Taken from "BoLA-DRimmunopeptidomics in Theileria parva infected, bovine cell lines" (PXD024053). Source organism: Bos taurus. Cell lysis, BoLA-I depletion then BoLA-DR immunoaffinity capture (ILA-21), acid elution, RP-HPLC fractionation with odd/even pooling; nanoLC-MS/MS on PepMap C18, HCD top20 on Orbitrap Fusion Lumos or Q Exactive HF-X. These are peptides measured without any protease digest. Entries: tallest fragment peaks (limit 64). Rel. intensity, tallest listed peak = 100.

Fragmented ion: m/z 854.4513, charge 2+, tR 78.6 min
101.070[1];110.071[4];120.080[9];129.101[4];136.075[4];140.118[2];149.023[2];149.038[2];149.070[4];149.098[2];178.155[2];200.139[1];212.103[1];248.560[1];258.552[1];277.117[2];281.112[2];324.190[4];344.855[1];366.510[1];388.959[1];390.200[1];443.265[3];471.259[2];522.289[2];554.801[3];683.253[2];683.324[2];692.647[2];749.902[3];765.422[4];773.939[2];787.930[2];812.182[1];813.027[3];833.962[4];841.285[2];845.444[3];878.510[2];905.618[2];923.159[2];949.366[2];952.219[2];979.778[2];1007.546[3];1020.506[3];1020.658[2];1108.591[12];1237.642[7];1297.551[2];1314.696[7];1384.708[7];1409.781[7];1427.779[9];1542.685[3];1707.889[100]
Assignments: {"y2 +FD": 281.112, "y4 +KL": 522.289, "y6 +SR": 765.422, "y7 +I": 878.510, "y8 +E": 1007.546, "y9 +T": 1108.591, "y9^2+": 554.801, "y10 +E": 1237.642, "y11 +F": 1384.708, "b3 +[Gln->pyro-Glu]-QVL": 324.190, "b4 +F": 471.259, "b11": 1314.696, "b12 +L": 1427.779, "b13^2+ +F": 787.930, "b12-H2O": 1409.781, "a4": 443.265, "prec-H2O^2+": 845.444, "prec": 1707.889, "LFE internal": 390.200, "imm. Q": 101.070, "imm. F": 120.080}
Top hit: [Gln->pyro-Glu]-QVLFETEISRKLFD (99%)
PTMs: cyclisation to pyroglutamate on the N-terminus; Elemental formula: C79H122N18O24; Monoisotopic mass: 1706.8879 Da; Explained intensity: 72%; Backbone bonds with an ion: 10 of 13; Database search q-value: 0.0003; Precursor neutral mass: 1706.888 Da; Order taken from the database: Q1-L3, S9-R10